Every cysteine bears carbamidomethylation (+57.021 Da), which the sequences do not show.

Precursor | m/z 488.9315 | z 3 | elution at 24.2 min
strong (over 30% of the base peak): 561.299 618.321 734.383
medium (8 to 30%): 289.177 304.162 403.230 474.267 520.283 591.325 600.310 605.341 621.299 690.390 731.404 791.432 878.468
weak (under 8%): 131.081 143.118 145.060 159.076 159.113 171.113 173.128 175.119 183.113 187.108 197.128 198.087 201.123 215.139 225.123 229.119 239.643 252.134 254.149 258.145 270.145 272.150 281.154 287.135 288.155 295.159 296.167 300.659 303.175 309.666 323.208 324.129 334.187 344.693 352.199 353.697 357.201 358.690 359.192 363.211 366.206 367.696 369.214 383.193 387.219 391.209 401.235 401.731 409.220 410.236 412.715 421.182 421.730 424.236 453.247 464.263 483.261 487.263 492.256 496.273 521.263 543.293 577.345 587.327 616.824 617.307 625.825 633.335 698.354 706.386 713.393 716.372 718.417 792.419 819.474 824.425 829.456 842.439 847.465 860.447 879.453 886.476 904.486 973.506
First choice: LTHGPVELGSAVER (high, 99%)
Modified residues: none
Precursor mass error: -0.4 ppm
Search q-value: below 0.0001
Taxon: Ferrimicrobium acidiphilum
Observed mass: 1463.773 Da
Order not fixed by the main ion series: L1-T2, P5-V6
Peak labels: y1 at 175.119 | y2 at 304.162 | y3 at 403.230 | y4 at 474.267 | y5 at 561.299 | y5++ at 281.154 | y6 at 618.321 | y6++ at 309.666 | y7 at 731.404 | y7++ at 366.206 | y8 at 860.447 | y12++ at 625.825 | b2 at 215.139 | b3 at 352.199 | b4 at 409.220 | b6 at 605.341 | b6++ at 303.175 | b7 at 734.383 | b7++ at 367.696 | b8 at 847.465 | b8++ at 424.236 | b9 at 904.486 | y2-NH3 at 287.135 | y5-H2O at 543.293 | y5-H2O++ at 272.150 | y6-H2O at 600.310 | y6-H2O++ at 300.659 | y7-H2O at 713.393 | y7-H2O++ at 357.201 | y8-H2O at 842.439 | y12-H2O++ at 616.824 | b2-H2O at 197.128 | b3-H2O at 334.187 | b4-H2O at 391.209 | b6-H2O at 587.327 | b7-H2O at 716.372 | b7-H2O++ at 358.690 | b8-H2O at 829.456 | b9-H2O at 886.476 | b10-H2O at 973.506 | b10-H2O++ at 487.263 | a6 at 577.345 | a7 at 706.386 | a8 at 819.474 | prec-NH3+++ at 483.261 | SA-CO internal at 131.081 | LG-CO internal at 143.118 | GS internal at 145.060 | SA internal at 159.076 | LG internal at 171.113 | VE-CO internal at 201.123 | VE internal at 229.119 | GPV internal at 254.149 | LGS internal at 258.145 | GPVE internal at 383.193 | PVELG internal at 496.273

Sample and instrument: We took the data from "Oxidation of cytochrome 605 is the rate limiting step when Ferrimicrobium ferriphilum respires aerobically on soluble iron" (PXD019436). The origin of the sample is Ferrimicrobium acidiphilum DSM 19497. Conditions of this sample: strain: DSM 19497; material: cells. Enzyme: trypsin. Mass spectrometer Orbitrap Fusion, fragmentation HCD.